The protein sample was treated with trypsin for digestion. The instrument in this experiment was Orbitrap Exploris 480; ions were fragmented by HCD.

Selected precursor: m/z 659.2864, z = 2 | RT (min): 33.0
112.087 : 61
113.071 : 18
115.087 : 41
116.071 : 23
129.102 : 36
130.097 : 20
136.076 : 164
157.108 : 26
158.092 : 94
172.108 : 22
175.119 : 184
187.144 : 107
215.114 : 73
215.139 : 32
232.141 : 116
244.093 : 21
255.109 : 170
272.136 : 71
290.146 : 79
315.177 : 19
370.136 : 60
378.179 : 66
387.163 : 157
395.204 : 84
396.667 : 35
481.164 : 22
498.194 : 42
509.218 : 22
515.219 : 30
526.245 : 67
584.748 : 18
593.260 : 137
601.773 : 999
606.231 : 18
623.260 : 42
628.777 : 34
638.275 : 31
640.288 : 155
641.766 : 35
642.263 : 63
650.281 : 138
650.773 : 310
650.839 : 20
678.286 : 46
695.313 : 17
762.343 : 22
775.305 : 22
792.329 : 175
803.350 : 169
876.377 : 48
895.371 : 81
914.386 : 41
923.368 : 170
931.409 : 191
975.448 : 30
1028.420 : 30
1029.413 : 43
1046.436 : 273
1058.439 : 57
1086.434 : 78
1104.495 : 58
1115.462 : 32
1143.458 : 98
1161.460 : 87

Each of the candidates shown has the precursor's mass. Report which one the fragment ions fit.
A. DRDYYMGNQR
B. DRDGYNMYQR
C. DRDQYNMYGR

DRDQYNMYGR, labeled C.

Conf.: 99%
Fragment annotation:
- immonium R-NH3, 112.087
- immonium Y, 136.076
- y1-H2O, 157.108
- y1-NH3, 158.092
- y1, 175.119
- y2-NH3, 215.114
- y2, 232.141
- int DQ, 244.093
- b2-NH3, 255.109
- b2, 272.136
- b3-NH3, 370.136
- y3-NH3, 378.179
- b3, 387.163
- y3, 395.204
- b6²⁺, 396.667
- b4-NH3, 498.194
- y4-NH3, 509.218
- b4, 515.219
- y4, 526.245
- y9-NH3²⁺, 593.260
- y9²⁺, 601.773
- y5-NH3, 623.260
- y5, 640.288
- precursor-H2O²⁺, 650.281
- precursor-NH3²⁺, 650.773
- b5, 678.286
- b6-NH3, 775.305
- b6, 792.329
- y6, 803.350
- a7, 895.371
- y7-NH3, 914.386
- b7, 923.368
- y7, 931.409
- y8-H2O, 1028.420
- y8-NH3, 1029.413
- y8, 1046.436
- a8, 1058.439
- b8, 1086.434
- a9, 1115.462
- b9, 1143.458
Looks chimeric with: TIEVNNTDAEGR (2+, m/z 659.81): b2 215.139, y7 762.343, y8 876.377, y9 975.448, y10 1104.495